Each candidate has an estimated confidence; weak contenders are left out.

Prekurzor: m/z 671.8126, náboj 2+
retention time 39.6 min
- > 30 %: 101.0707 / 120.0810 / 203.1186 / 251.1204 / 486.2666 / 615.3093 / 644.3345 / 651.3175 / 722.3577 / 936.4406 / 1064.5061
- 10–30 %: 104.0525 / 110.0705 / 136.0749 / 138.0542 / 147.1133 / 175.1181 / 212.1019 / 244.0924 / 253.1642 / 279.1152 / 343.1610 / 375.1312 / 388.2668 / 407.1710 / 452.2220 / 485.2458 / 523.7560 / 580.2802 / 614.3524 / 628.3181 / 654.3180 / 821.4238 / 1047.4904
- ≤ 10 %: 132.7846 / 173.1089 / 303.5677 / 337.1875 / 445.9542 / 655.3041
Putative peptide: FMQDVAAQNYR (confident)
Elemental formula: C58H87N17O18S
Calculated mass: 1341.6136 Da
Intensity explained: 54%
Bonds covered: 8 of 10
Protein: WD repeat-containing protein 81 (WDR81, A0A3S5ZPK5)
Taxon: Bos taurus
Order not shown by the fragments: F1-M2, N9-Y10
Peaks accounted for: 722.3577 = y6, 651.3175 = y5, 251.1204 = a2, 120.0810 = immonium F, 936.4406 = y8, 1064.5061 = y9, 101.0707 = immonium Q, 175.1181 = y1, 244.0924 = int. QD, 580.2802 = y4, 821.4238 = y7, 523.7560 = y9-H2O++, 279.1152 = b2, 136.0749 = immonium Y, 375.1312 = int. MQD, 1047.4904 = y9-NH3, 452.2220 = y3, 343.1610 = int. QDV, 407.1710 = b3, 104.0525 = immonium M

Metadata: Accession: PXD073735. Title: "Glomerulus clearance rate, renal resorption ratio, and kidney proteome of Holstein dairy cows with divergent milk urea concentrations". Source species: Bos taurus. The sample: strain: German Holstein; material: kidney cortex and medulla; medium: total mixed ration, 15% crude protein. Digestion enzyme: trypsin. The peptides were measured on Q Exactive HF.